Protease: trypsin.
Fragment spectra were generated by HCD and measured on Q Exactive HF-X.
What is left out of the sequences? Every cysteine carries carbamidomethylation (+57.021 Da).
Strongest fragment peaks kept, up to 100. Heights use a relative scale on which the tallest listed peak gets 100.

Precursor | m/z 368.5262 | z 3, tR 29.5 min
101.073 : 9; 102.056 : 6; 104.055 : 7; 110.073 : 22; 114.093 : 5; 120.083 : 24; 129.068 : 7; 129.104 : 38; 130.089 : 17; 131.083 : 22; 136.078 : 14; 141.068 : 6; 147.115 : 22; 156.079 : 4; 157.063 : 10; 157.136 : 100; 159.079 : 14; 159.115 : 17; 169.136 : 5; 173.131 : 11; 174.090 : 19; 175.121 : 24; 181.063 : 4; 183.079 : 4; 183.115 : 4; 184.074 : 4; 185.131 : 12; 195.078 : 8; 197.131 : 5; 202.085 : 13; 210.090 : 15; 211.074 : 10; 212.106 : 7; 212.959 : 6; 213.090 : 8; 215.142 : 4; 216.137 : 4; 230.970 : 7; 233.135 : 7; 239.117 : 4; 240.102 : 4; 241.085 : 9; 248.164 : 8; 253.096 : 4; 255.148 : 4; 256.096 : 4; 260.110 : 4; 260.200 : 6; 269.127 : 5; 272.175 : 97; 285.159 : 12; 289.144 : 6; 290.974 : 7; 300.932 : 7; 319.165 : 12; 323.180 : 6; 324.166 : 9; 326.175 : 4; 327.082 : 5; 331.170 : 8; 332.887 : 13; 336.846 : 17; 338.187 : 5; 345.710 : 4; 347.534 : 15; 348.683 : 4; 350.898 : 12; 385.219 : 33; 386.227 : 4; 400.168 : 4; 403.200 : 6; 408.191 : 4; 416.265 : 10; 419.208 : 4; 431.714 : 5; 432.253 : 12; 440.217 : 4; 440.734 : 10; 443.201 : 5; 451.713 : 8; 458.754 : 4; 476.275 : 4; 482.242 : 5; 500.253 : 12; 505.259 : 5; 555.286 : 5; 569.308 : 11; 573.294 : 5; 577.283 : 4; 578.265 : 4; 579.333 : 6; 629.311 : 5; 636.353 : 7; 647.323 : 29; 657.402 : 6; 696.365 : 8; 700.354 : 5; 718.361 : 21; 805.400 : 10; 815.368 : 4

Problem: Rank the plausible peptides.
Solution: {"AINSAFDHTK": 0.99}

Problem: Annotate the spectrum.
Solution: Imm-H at 110.073 | Imm-F at 120.083 | y1-H2O at 129.104 | y1-NH3 at 130.089 | y1 at 147.115 | a2 at 157.136 | b2 at 185.131 | y2 at 248.164 | y5++ at 324.166 | FDH internal at 400.168 | y7++ at 403.200 | b5-NH3 at 440.217 | y8-NH3++ at 451.713 | y4-H2O at 482.242 | y4 at 500.253 | y5-H2O at 629.311 | y5 at 647.323 | y6-H2O at 700.354 | y6 at 718.361 | y7 at 805.400